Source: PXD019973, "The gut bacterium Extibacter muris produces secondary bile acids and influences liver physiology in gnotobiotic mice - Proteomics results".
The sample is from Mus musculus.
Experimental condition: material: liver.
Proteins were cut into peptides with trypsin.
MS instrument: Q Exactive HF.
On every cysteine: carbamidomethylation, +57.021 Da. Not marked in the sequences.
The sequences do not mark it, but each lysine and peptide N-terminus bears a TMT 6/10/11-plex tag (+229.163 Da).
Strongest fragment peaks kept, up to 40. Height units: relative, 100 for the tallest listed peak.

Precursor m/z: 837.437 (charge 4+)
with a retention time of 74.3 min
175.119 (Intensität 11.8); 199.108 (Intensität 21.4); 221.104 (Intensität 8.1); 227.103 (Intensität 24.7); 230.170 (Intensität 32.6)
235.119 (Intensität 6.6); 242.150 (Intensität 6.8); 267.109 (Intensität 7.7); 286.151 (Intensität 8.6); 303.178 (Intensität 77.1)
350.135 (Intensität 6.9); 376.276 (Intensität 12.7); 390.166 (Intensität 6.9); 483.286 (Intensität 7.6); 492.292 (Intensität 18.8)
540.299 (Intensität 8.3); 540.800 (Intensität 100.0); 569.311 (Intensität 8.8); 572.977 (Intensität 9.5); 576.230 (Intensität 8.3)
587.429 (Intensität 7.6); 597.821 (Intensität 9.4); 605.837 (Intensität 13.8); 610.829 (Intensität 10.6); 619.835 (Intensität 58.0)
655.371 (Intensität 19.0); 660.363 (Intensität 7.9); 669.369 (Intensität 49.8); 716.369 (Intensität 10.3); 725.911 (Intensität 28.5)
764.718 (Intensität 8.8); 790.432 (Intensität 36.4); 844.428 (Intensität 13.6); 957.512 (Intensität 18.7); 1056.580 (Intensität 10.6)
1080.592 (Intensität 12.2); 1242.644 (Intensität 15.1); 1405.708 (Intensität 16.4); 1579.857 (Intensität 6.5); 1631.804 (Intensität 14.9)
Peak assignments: 175.12 -> y1 | 303.18 -> y2 | 716.37 -> y6 | 844.43 -> y7 | 957.51 -> y8 | 1056.58 -> y9 | 1242.64 -> y11 | 1405.71 -> y12 | 1631.80 -> y14 | 587.43 -> b1 | 483.29 -> b4^2+ | 286.15 -> y2-NH3 | 610.83 -> b7-NH3^2+ | 660.36 -> b8-NH3^2+ | 350.14 -> int(EYG) | 390.17 -> int(PEY) | 576.23 -> int(PEYGE) | 230.17 -> tag ion
What it could be:
1. KFACNGTVIEHPEYGEVIQLQGDQR, near certain, 99%
Modified residues: only the fixed ones; Share of listed intensity explained: 38%; Bond coverage: 11 of 24; Neutral mass: 3345.719 Da; Order not shown by the fragments: F2-C4, N5-H11, P12-E13, G15-E16, L20-D23